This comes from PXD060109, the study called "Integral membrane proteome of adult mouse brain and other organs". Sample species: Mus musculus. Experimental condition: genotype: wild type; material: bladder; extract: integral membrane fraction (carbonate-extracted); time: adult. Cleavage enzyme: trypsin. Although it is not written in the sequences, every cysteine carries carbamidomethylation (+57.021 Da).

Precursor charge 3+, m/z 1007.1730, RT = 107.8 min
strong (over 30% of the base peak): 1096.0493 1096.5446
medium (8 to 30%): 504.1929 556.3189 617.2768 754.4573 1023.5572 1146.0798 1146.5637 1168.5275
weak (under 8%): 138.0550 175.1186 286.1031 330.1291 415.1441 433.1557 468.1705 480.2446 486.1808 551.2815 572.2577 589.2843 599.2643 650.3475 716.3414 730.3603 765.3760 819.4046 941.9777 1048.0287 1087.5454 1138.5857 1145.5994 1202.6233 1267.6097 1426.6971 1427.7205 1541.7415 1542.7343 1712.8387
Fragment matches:
175.1186	y(1)
286.1031	b(3)-18
330.1291	internal EEA
415.1441	b(4)-18
433.1557	b(4)
480.2446	internal PPDAV
486.1808	b(5)-18
504.1929	b(5)
551.2815	internal PPDAVA
556.3189	y(5)
589.2843	a(6)
599.2643	b(6)-18
617.2768	b(6)
730.3603	b(7)
754.4573	y(7)
1023.5572	y(10)
1096.0493	y(21)(2+)
1138.5857	y(11)
1426.6971	y(13)
1541.7415	y(14)
1542.7343	y(14) M+1
Matches: {"SSEEALIVPPDAVAVDCKDPGDVVPVGQR": "90%"}
Modifications: only the fixed ones
Calculated mass: 3018.4968 Da
Share of listed intensity explained: 46%
Protein: Integral membrane protein 2B (Itm2b, O89051)
Measured neutral mass: 3018.497 Da